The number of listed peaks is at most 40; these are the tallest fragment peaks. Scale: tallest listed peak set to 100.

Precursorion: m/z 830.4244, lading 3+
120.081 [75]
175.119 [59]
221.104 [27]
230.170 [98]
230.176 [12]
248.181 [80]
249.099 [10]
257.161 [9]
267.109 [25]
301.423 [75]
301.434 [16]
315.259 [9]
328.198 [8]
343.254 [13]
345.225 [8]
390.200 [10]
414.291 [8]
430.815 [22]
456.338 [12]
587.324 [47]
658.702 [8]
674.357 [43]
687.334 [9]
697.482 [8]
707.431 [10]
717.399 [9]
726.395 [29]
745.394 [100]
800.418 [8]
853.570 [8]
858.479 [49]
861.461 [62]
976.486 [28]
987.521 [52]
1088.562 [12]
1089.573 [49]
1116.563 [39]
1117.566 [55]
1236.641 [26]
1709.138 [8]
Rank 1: [TMT6plex]-IEDSALEEHFLDC[Carbamidomethyl]GSIVAVR
Match confidence: 0.99
Competing matches: none
PTMs: a TMT 6/10/11-plex tag on the N-terminus and carbamidomethylation on C13; Elemental formula: C105[13C]4H174N27[15N]O36S; Calculated mass: 2488.2471 Da; Matched intensity: 67%; Backbone bonds with an ion: 13 of 19; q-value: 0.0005; Protein: RNA-binding protein 34 (Rbm34, Q8C5L7); Residues: 302-321; Protein's organism: Mus musculus; Neutral mass: 2488.251 Da; Residues whose order the peaks leave open: E2-D3, C13-V17, A18-V19
Fragment ions:
* 120.081 = immonium F
* 175.119 = y1
* 230.170 = tag ion
* 249.099 = int EH-H2O
* 257.161 = y2-NH3
* 267.109 = int EH
* 315.259 = a1
* 328.198 = y3-NH3
* 343.254 = b1
* 345.225 = y3
* 587.324 = b3
* 674.357 = b4
* 717.399 = a5
* 745.394 = b5
* 858.479 = b6
* 861.461 = y8
* 976.486 = y9
* 987.521 = b7
* 1088.562 = a8
* 1089.573 = y10
* 1116.563 = b8
* 1236.641 = y11

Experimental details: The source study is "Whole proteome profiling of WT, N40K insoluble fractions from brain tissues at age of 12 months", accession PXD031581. Organism: Mus musculus. Sample details: run type: fraction series; material: hippocampus; time: 12 months of age; extract: RIPA-insoluble fraction (8 M urea, 2% SDS); tmt mix: wild type and N40K transgenic; fraction: 32. Peptides were generated by digestion with trypsin. MS instrument: Q Exactive HF | fragmentation: HCD.